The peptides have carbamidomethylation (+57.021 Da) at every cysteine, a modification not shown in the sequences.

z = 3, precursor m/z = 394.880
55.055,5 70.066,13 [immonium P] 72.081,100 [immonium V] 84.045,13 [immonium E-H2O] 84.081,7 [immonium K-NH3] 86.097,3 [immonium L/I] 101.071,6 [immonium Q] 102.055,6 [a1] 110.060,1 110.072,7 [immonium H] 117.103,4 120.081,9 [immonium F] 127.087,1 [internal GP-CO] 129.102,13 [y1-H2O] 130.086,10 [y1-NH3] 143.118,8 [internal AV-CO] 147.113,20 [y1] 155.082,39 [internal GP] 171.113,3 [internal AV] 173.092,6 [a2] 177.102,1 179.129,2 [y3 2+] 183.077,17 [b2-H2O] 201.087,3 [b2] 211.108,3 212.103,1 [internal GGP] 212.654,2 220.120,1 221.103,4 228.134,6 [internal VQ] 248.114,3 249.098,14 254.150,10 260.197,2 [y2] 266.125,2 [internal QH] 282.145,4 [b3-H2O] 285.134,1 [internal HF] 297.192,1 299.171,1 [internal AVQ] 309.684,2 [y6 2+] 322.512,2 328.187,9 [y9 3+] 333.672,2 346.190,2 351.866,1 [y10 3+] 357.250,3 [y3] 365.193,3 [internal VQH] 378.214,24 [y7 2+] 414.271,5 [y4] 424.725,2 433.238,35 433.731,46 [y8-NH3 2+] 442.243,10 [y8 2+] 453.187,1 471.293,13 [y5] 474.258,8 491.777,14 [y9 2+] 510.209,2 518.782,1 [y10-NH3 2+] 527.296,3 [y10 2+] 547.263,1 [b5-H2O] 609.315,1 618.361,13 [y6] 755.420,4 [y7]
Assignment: EAVQHFGGPLK
Confidence: 0.99
Explained intensity: 81% | From protein: Large subunit ribosomal protein L18-A (CNAG_01224, J9VT96) | Residues: 148-158 | Observed mass: 1181.618 Da | Order not shown by the fragments: none

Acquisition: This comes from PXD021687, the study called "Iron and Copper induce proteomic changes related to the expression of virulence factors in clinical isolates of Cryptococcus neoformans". The material is from Cryptococcus neoformans VNI. The study asks how combined iron and copper exposure changes the cytoplasmic proteome of two clinical isolates of Cryptococcus neoformans var. grubii VNI with high and low pathogenicity. Each isolate was grown in minimal medium with or without 50 µM iron plus 500 µM copper, in four biological replicates, and the conditions were compared by label-free quantitative proteomics. For digestion, trypsin was used. Data acquired on Q Exactive HF.